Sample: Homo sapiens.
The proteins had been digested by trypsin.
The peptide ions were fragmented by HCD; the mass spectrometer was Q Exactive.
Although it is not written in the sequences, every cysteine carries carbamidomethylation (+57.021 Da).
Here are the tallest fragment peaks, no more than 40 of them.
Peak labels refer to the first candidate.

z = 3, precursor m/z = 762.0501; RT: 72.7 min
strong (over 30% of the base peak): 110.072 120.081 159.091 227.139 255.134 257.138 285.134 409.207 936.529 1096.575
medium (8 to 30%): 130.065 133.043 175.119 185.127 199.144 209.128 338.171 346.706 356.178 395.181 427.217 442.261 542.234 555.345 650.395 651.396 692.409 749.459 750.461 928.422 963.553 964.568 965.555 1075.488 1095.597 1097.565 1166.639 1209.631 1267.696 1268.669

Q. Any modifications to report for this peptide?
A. Yes, record a heavy SILAC label on R18.

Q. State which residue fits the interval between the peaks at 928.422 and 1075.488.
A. The two peaks differ by 147.066; this matches phenylalanine (F), residue mass 147.068.

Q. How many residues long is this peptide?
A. Peptide length = 18 residues.

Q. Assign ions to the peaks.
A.
185.127,y1+ +R(+10)
442.261,y4+ +SVA
555.345,y5+ +L
692.409,y6+ +H
346.706,y6++
936.529,y8+ +PF
1096.575,y9+ +C
1209.631,y10+ +L
285.134,b2+ +HF
542.234,b4+ +QE
928.422,b7+ +ISW
1075.488,b8+ +F
395.181,b3-H2O+
257.138,a2+
110.072,imm H
120.081,imm F
133.043,imm C(cam)
159.091,imm W

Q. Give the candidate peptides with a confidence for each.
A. HFQEISWFLCPFHLSVAR(+10)
Confidence in the match: 99%

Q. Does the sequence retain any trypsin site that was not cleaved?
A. No, none.

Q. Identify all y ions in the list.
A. y1, y4, y5, y6, y8, y9 and y10.